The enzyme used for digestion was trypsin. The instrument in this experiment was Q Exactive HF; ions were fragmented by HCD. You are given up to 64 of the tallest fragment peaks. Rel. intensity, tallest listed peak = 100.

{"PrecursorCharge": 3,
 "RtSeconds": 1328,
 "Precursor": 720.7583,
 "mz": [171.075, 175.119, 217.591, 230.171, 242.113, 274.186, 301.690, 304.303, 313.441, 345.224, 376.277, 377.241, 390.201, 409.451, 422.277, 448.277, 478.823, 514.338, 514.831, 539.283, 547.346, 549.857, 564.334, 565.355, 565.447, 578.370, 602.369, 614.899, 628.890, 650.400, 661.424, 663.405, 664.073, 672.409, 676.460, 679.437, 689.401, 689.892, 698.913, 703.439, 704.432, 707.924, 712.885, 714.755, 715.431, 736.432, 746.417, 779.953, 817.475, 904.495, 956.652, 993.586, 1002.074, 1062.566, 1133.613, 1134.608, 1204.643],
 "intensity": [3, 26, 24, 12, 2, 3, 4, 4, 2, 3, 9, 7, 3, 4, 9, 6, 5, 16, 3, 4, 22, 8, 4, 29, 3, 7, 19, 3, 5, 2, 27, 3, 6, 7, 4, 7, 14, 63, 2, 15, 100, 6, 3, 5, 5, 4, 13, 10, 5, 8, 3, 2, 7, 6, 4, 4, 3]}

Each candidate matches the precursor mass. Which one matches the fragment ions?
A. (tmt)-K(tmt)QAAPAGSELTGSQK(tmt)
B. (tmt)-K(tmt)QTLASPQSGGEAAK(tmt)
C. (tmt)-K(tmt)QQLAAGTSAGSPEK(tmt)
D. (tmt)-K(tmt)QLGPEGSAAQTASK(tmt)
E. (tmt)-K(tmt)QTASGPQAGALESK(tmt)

C, that is, (tmt)-K(tmt)QQLAAGTSAGSPEK(tmt). Compare the matched b and y ions: 1 for A, 1 for B, 19 for C, 1 for D and 1 for E.

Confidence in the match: 99%
Peaks accounted for: y1 (376.277) | y3 (602.369) | y3++ (301.690) | y4 (689.401) | y5 (746.417) | y7 (904.495) | y9 (1062.566) | y10 (1133.613) | y11 (1204.643) | b3++ (422.277) | b4++ (478.823) | b5++ (514.338) | b6++ (549.857) | b7++ (578.370) | b8++ (628.890) | b9++ (672.409) | b10++ (707.924) | b11++ (736.432) | b12++ (779.953) | b9-H2O++ (663.405) | b10-H2O++ (698.913) | prec-H2O+++ (714.755) | internal GSP (242.113) | tag ion (230.171) | y10 M+1 (1134.608)